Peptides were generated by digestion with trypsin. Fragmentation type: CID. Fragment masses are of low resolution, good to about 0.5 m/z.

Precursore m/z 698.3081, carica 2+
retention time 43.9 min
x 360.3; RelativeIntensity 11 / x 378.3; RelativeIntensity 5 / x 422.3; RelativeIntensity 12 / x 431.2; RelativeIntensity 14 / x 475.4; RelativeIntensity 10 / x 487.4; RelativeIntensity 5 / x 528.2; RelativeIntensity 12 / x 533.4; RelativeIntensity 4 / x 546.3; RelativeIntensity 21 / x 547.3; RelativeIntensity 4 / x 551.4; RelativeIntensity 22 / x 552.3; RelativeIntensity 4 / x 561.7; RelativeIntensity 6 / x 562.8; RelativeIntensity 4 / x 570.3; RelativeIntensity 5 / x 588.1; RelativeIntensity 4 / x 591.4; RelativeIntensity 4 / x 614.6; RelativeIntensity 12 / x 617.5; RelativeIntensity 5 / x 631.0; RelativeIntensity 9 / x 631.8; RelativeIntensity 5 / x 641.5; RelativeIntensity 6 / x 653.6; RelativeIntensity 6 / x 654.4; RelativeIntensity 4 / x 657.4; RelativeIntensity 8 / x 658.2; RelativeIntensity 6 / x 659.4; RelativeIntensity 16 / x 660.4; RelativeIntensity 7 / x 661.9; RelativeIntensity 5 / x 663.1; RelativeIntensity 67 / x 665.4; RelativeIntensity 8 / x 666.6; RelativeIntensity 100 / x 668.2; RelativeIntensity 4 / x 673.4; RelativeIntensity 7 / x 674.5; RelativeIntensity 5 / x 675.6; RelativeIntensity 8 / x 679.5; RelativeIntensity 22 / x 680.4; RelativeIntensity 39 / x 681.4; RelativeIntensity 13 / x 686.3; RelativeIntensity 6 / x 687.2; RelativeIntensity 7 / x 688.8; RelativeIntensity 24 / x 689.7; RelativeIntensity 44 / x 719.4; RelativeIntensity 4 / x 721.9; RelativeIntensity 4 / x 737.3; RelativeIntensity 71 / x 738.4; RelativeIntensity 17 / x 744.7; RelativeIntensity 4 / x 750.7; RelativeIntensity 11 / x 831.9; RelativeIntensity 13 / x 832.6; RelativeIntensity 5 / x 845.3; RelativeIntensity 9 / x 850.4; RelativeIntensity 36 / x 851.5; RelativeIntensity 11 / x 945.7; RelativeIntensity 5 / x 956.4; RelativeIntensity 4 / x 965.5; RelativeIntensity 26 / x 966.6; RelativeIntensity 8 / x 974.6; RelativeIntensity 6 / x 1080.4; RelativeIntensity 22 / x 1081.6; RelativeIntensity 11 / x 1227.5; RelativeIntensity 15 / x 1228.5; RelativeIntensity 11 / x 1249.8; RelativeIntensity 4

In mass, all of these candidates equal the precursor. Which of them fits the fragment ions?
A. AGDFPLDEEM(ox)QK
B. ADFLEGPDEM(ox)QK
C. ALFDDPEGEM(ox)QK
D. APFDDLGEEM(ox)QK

D

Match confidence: 99%
Assignments:
ion	m/z
y6-H2O++	360.3
y3	422.3
b4	431.2
b5-H2O	528.2
b5	546.3
b5 isotope	547.3
y4	551.4
y4 isotope	552.3
y10++	614.6
b6-H2O	641.5
b6	659.4
b6 isotope	660.4
y11++	663.1
y5	680.4
y5 isotope	681.4
precursor-H2O++	689.7
y6-H2O	719.4
y6	737.3
y6 isotope	738.4
b8	845.3
y7	850.4
y7 isotope	851.5
b9-H2O	956.4
y8	965.5
y8 isotope	966.6
b9	974.6
y9	1080.4
y10	1227.5
y10 isotope	1228.5